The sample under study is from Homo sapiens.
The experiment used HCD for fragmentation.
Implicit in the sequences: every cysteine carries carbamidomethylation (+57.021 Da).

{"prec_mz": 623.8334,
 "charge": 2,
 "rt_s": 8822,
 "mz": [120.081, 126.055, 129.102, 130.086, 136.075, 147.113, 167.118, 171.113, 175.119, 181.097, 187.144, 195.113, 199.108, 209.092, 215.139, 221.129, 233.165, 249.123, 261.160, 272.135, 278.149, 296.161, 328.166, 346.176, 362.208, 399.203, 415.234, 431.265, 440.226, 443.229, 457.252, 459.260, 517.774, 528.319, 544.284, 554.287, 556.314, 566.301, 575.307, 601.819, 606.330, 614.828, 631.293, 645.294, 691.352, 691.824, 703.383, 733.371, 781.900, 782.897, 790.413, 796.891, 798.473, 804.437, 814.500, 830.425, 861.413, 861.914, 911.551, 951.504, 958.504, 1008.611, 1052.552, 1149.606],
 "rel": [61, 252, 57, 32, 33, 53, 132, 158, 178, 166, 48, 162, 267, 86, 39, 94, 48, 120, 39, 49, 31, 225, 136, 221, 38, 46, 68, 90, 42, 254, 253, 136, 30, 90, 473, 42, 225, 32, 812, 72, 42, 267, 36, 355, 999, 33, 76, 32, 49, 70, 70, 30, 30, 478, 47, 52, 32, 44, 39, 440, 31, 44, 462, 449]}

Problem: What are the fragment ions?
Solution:
- F immonium, 120.081
- a2+, 167.118
- internal PT-CO, 171.113
- y1+, 175.119
- internal PT-H2O, 181.097
- b2+, 195.113
- internal PT, 199.108
- internal TF-CO, 221.129
- internal FI-CO, 233.165
- internal TF, 249.123
- internal FI, 261.160
- y2-NH3+, 272.135
- b3-H2O+, 278.149
- b3+, 296.161
- y6++, 346.176
- internal TFI, 362.208
- a4+, 415.234
- y4-NH3+, 440.226
- b4+, 443.229
- y4+, 457.252
- internal PTFI, 459.260
- y9-H2O++, 517.774
- a5+, 528.319
- y5+, 544.284
- b5+, 556.314
- y10-H2O++, 566.301
- y10++, 575.307
- internal PTFIF, 606.330
- precursor-H2O++, 614.828
- y6+, 691.352
- b6+, 703.383
- b7+, 790.413
- y7+, 804.437
- y8+, 951.504
- b9+, 958.504
- y9+, 1052.552
- y10+, 1149.606

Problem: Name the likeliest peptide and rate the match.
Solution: PPTFIFSPANR
Posterior probability: 0.99

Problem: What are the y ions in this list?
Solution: y1, y4, y5, y6, y7, y8, y9 and y10.

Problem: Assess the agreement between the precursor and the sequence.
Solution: The theoretical m/z is 623.8326, which gives an error of +1.3 ppm.